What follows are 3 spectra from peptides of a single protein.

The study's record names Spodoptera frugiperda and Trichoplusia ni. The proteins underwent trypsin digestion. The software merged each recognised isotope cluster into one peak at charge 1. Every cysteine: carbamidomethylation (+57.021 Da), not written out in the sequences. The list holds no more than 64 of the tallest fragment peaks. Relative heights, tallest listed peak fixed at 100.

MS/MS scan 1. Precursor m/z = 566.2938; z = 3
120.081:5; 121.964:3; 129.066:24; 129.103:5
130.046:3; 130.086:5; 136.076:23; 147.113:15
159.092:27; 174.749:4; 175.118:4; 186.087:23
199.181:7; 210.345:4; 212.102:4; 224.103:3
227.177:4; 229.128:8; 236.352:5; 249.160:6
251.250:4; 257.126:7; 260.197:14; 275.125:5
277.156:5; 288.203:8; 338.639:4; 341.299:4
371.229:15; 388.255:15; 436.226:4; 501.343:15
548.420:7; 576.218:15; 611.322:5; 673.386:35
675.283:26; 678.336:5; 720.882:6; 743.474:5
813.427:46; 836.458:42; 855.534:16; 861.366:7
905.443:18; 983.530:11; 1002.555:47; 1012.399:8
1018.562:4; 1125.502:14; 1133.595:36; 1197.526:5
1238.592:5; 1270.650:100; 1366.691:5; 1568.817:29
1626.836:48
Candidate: AGGAAVHMGSDELIQLK (99%)
Explained peaks:
b2+	129.066
y1-H2O+	129.103
y1-NH3+	130.086
y1+	147.113
b3+	186.087
int. LI-CO	199.181
int. LI	227.177
a4+	229.128
b4+	257.126
y2+	260.197
y3-NH3+	371.229
y3+	388.255
y4+	501.343
y13++	720.882
y6+	743.474
y16++	813.427
y9+	1002.555
y10+	1133.595
y11+	1270.650
y15+	1568.817

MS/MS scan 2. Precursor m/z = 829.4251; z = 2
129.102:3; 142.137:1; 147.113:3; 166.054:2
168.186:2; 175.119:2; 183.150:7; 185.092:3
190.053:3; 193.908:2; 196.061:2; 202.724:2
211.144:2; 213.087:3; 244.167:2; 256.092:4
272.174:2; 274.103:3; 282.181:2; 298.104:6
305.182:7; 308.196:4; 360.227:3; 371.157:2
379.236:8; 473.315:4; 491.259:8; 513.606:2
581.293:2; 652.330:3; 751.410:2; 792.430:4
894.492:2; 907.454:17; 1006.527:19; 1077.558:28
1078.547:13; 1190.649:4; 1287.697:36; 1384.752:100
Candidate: ASDPPIAVDTSLWGTK (99%)
Explained peaks:
y1-H2O+	129.102
y1+	147.113
int. PI-CO	183.150
int. DP-CO	185.092
int. PI	211.144
int. DP	213.087
b3-H2O+	256.092
b3+	274.103
int. PIA	282.181
y3+	305.182
int. PPI	308.196
b4+	371.157
int. PPIA	379.236
y4+	491.259
b6+	581.293
b7+	652.330
b8+	751.410
y7+	792.430
y8+	907.454
y9+	1006.527
y10+	1077.558
y11+	1190.649
y12+	1287.697
y13+	1384.752

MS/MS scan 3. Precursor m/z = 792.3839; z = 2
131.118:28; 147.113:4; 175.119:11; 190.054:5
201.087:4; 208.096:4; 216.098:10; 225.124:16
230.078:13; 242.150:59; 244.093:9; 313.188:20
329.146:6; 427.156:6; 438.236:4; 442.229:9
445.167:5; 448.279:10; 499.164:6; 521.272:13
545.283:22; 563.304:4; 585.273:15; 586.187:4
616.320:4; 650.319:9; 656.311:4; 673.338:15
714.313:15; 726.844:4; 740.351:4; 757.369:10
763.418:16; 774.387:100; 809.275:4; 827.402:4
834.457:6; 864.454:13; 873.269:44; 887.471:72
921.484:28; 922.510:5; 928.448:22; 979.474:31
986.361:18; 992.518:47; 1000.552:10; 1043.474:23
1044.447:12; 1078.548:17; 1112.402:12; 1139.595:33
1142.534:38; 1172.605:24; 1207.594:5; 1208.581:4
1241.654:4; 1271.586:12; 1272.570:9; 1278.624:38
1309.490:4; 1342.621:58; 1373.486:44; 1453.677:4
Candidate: LQAEVDTLEM[Oxidation]QYK (99%)
Explained peaks:
y1+	147.113
b2-NH3+	225.124
b2+	242.150
b3+	313.188
int. QAE	329.146
y3+	438.236
b4+	442.229
y4-CH4SO+	521.272
y4+	585.273
y5-CH4SO+	650.319
y5+	714.313
y12-H2O++	726.844
b7-NH3+	740.351
b7+	757.369
y6+	827.402
y7+	928.448
y8-CH4SO+	979.474
y8+	1043.474
y9-CH4SO+	1078.548
y9+	1142.534
y10-CH4SO+	1207.594
y10+	1271.586
y11-CH4SO+	1278.624
y11+	1342.621

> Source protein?
non-specific serine/threonine protein kinase (LOC113507599, A0A7E5WZD4, Trichoplusia ni).